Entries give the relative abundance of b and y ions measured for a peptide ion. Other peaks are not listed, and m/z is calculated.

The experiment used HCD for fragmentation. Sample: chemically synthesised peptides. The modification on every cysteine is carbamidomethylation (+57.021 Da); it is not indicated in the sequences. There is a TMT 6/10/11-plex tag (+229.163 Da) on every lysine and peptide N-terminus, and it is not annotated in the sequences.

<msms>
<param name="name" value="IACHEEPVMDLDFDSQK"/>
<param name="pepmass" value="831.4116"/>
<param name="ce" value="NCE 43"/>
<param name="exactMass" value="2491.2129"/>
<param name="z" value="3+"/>
<moz>343.254 356.194 376.276 414.291 420.715 485.237 504.334 533.763 574.322 583.297 591.366 706.393 711.381 840.424 853.462 968.489 969.466 1066.519 1081.573 1196.600 1327.640</moz>
<abundance>0.27 0.53 0.43 0.43 0.66 0.48 0.12 0.32 1.00 0.04 0.43 0.15 0.29 0.19 0.13 0.09 0.18 0.01 0.03 0.03 0.02</abundance>
<ion>"b1" "b4 2+" "y1" "b2" "b5 2+" "b6 2+" "y2" "b7 2+" "b3" "b8 2+" "y3" "y4" "b4" "b5" "y5" "y6" "b6" "b7" "y7" "y8" "y9"</ion>
</msms>

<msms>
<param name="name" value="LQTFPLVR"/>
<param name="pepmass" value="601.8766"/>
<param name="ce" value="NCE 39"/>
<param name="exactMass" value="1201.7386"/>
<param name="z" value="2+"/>
<moz>175.119 274.187 343.254 471.313 484.324 572.361 631.393 719.429 732.440 816.482 860.499 929.566 1028.634</moz>
<abundance>1.00 0.08 0.34 0.30 0.21 0.57 0.14 0.96 0.22 0.11 0.48 0.41 0.17</abundance>
<ion>"y1" "y2" "b1" "b2" "y4" "b3" "y5" "b4" "y6" "b5" "y7" "b6" "b7"</ion>
</msms>

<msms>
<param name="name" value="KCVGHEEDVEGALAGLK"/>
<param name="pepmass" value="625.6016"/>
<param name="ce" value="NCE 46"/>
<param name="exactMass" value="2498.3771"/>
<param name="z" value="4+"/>
<moz>294.218 347.541 374.233 376.276 390.555 423.767 433.569 452.278 471.911 489.360 504.934 520.807 546.381 547.948 566.956 585.329 587.428 617.418 649.850 707.363 730.502 747.459 756.898 821.419 846.527 849.930 885.448 903.549</moz>
<abundance>0.01 0.09 0.04 0.45 0.16 0.07 0.16 0.25 0.72 0.14 0.03 0.45 0.53 0.01 0.02 0.25 0.04 0.33 0.19 1.00 0.04 0.03 0.07 0.06 0.03 0.09 0.02 0.05</abundance>
<ion>"b1 2+" "b5 3+" "b2 2+" "y1" "b6 3+" "b3 2+" "b7 3+" "b4 2+" "b8 3+" "y2" "b9 3+" "b5 2+" "y3" "b10 3+" "b11 3+" "b6 2+" "b1" "y4" "b7 2+" "b8 2+" "y5" "b2" "b9 2+" "b10 2+" "b3" "b11 2+" "b12 2+" "b4"</ion>
</msms>

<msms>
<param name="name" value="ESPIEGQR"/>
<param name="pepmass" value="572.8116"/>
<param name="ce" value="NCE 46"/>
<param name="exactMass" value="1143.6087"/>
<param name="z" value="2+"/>
<moz>175.119 359.213 360.199 446.245 489.242 543.298 656.382 699.378 785.424 786.410</moz>
<abundance>1.00 0.44 0.47 0.74 0.10 0.14 0.23 0.16 0.15 0.27</abundance>
<ion>"y1" "b1" "y3" "b2" "y4" "b3" "b4" "y6" "b5" "y7"</ion>
</msms>

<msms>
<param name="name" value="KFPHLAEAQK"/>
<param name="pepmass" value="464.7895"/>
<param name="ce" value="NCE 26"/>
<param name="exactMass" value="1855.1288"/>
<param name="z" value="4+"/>
<moz>252.671 288.189 323.541 352.711 361.236 367.752 376.276 384.915 388.229 416.278 427.929 444.771 451.608 484.808 494.294 504.334 541.350 575.371 576.868 641.390 676.908 704.414 775.451</moz>
<abundance>0.05 0.06 0.22 0.01 0.28 0.07 0.37 0.37 0.02 0.04 0.52 0.02 0.30 1.00 0.08 0.33 0.20 0.28 0.17 0.21 0.14 0.24 0.13</abundance>
<ion>"y2 2+" "y3 2+" "b4 3+" "y4 2+" "b5 3+" "b2 2+" "y1" "b6 3+" "y5 2+" "b3 2+" "b7 3+" "y6 2+" "b8 3+" "b4 2+" "b9 3+" "y2" "b5 2+" "y3" "b6 2+" "b7 2+" "b8 2+" "y4" "y5"</ion>
</msms>